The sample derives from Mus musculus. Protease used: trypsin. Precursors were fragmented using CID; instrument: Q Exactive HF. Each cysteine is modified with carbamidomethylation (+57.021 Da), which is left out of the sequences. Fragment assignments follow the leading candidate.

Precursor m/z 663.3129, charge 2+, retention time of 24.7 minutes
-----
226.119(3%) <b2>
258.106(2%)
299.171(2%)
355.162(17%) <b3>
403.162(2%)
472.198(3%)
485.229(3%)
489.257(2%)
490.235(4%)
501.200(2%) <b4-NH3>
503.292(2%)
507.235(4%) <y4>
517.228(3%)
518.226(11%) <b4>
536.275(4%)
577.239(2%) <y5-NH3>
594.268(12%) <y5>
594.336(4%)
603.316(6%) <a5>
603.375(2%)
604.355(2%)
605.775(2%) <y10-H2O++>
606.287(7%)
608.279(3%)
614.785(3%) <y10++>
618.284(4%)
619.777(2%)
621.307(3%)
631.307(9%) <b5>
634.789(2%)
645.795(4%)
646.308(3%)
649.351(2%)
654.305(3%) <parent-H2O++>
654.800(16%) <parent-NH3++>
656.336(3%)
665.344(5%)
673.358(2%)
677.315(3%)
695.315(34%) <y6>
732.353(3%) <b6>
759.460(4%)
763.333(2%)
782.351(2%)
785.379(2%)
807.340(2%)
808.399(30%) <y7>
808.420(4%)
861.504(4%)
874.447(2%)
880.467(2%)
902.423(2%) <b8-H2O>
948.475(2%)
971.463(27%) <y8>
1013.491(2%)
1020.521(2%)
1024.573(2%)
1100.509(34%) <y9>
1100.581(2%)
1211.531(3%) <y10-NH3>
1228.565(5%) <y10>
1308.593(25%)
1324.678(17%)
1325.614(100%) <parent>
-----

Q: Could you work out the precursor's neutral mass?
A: In daltons, 1324.611, from (m/z − 1.00728) × 2.

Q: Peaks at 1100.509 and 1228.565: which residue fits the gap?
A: Gap 128.056: glutamine (Q), residue mass 128.059.

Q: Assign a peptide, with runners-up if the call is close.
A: PQEYLTSTACR - 99%